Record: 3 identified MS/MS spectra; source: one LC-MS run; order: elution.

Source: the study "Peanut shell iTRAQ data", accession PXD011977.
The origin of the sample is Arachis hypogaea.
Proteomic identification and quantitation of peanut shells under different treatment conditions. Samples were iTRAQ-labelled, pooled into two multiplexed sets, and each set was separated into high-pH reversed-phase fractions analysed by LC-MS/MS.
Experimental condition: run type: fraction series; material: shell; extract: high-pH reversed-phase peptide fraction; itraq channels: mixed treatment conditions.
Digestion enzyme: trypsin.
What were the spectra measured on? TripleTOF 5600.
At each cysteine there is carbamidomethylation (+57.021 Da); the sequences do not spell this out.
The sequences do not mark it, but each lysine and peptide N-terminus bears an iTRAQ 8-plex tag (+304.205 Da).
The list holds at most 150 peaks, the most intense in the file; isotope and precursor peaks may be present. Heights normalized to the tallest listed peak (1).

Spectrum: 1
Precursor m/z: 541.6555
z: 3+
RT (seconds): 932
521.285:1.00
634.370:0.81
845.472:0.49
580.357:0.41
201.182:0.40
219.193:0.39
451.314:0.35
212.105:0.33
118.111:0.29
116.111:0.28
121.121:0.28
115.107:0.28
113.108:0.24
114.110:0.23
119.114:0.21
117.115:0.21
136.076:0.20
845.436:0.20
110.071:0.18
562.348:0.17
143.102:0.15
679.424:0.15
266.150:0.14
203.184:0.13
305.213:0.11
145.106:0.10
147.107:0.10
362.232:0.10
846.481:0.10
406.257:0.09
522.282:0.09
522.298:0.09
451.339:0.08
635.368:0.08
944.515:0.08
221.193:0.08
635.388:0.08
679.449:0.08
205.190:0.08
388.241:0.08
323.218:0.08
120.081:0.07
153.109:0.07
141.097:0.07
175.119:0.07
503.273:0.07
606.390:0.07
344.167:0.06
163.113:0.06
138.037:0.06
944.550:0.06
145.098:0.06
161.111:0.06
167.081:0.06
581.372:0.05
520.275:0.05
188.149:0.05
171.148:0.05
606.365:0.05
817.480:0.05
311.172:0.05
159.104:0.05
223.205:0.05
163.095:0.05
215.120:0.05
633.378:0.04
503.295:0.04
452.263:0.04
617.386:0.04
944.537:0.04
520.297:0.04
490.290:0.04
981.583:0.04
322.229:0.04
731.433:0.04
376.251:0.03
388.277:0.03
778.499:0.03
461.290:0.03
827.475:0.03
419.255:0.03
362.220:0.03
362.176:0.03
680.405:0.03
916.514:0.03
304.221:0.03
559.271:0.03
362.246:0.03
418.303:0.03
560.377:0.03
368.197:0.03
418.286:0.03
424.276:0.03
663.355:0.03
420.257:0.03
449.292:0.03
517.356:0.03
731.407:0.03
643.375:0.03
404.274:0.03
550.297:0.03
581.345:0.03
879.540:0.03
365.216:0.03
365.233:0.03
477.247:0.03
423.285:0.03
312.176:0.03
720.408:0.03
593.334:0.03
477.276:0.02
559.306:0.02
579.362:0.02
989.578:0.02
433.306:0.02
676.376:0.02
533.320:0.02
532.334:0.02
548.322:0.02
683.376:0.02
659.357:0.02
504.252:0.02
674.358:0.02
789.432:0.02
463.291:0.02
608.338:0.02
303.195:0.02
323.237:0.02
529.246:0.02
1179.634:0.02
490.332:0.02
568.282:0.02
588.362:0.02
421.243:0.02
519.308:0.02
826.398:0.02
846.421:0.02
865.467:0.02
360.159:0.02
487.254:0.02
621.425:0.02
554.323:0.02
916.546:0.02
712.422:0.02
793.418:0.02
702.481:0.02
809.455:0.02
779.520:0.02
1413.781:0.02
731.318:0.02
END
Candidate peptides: {"TDLPNVVEK": "99%"}
Assigned peaks:
113.108 tag reporter
114.110 tag reporter
115.107 tag reporter
116.111 tag reporter
117.115 tag reporter
118.111 tag reporter
119.114 tag reporter
121.121 tag reporter
305.213 whole tag
311.172 PNV internal
406.257 b1
433.306 y1-18
451.314 y1
503.273 b2-18
521.285 b2
562.348 y2-18
580.357 y2
606.365 a3
634.370 b3
635.368 b3 isotope
679.424 y3
731.433 b4
778.499 y4
845.472 b5
846.481 b5 isotope
944.537 b6
989.578 y6

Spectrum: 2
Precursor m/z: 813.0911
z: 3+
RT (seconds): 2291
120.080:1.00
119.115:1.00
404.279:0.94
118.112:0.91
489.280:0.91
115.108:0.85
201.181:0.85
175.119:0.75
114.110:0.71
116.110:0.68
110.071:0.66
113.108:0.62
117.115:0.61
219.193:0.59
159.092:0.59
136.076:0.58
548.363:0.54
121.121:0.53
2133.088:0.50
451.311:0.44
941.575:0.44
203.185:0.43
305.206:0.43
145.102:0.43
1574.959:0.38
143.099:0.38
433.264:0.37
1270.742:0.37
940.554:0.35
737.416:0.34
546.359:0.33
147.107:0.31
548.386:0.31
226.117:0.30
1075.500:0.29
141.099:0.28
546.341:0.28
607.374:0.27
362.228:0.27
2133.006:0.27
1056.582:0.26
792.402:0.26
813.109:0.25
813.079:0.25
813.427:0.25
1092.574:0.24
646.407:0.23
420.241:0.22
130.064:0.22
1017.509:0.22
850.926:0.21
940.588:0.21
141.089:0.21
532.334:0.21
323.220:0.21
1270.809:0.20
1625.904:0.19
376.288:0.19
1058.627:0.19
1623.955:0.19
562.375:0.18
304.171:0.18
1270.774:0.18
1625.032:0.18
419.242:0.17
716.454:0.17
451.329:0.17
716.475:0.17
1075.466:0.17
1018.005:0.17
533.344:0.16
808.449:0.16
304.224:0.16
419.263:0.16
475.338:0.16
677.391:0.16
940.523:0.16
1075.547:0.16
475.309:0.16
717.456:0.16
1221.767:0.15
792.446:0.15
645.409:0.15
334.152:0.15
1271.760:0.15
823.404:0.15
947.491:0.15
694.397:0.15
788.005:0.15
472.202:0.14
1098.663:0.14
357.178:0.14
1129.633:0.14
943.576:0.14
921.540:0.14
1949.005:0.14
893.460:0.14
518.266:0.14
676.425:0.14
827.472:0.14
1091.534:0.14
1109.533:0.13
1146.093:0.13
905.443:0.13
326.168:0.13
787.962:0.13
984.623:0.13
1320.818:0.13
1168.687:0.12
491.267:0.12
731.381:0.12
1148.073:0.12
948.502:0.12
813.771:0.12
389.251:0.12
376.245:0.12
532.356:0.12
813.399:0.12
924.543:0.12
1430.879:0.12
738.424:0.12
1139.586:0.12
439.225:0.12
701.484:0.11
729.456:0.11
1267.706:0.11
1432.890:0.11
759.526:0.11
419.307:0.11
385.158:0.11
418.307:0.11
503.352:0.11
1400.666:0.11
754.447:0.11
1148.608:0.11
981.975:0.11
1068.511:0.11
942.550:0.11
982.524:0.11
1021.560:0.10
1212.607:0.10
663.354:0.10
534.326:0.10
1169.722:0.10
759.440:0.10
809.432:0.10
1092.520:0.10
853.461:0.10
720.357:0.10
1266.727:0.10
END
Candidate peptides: {"VAFDALVWRPMNEDGASVR": "90%"}
Assigned peaks:
113.108 tag reporter
114.110 tag reporter
115.108 tag reporter
116.110 tag reporter
117.115 tag reporter
118.112 tag reporter
119.115 tag reporter
121.121 tag reporter
159.092 imm W
175.119 y1
376.288 a1
404.279 b1
475.309 b2
489.280 y5
737.416 b4
738.424 b4 isotope
808.449 b5
850.926 y15^2+
921.540 b6
981.975 y17^2+
1017.509 y18^2+
1018.005 y18^2+ isotope
1075.500 y10
1400.666 y12-17
1949.005 b14

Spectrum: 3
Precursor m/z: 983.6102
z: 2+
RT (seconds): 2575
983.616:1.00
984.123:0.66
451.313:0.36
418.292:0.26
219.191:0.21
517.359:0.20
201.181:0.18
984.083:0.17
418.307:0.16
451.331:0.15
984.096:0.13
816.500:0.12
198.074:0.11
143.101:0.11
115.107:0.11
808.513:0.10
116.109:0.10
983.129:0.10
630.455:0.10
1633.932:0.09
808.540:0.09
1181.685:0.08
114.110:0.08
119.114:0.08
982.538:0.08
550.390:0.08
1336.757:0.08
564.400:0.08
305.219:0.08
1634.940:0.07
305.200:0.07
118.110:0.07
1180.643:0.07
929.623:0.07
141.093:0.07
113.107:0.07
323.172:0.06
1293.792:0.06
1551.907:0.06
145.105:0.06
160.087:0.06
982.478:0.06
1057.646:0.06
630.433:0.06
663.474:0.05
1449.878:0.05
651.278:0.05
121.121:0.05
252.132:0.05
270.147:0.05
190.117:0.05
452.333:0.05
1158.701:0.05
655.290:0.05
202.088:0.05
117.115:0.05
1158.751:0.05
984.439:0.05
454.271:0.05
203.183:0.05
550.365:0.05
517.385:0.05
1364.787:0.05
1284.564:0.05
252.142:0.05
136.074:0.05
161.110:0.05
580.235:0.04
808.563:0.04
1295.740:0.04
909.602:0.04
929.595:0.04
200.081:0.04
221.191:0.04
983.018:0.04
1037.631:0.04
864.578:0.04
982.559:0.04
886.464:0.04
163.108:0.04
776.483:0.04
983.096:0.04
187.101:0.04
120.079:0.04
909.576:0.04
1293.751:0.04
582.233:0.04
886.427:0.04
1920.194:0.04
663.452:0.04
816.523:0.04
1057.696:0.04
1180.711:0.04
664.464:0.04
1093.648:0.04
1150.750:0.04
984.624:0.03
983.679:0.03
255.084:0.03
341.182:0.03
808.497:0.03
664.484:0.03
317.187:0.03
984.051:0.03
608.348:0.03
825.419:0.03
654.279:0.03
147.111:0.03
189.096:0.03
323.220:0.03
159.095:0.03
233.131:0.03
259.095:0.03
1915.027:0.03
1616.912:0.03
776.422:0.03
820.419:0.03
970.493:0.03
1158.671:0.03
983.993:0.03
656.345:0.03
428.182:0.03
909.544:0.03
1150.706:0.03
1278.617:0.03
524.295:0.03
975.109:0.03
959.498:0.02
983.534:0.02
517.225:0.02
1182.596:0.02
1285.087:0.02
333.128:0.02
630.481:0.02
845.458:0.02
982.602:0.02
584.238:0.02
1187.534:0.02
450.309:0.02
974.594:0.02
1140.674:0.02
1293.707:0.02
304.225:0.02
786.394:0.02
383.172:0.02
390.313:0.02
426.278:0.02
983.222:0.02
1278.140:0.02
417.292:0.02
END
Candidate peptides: {"IVLGELQTPFIK": "99%"}
Assigned peaks:
113.107 tag reporter
114.110 tag reporter
115.107 tag reporter
116.109 tag reporter
117.115 tag reporter
118.110 tag reporter
119.114 tag reporter
121.121 tag reporter
418.292 b1
451.313 y1
517.359 b2
564.400 y2
630.455 b3
808.513 y4
816.523 b5
909.576 y5
929.595 b6
974.594 p-18^2+
975.109 p-17^2+
983.616 p^2+
1037.631 y6
1057.646 b7
1140.674 b8-18
1150.706 y7
1158.701 b8
1336.757 y9
1449.878 y10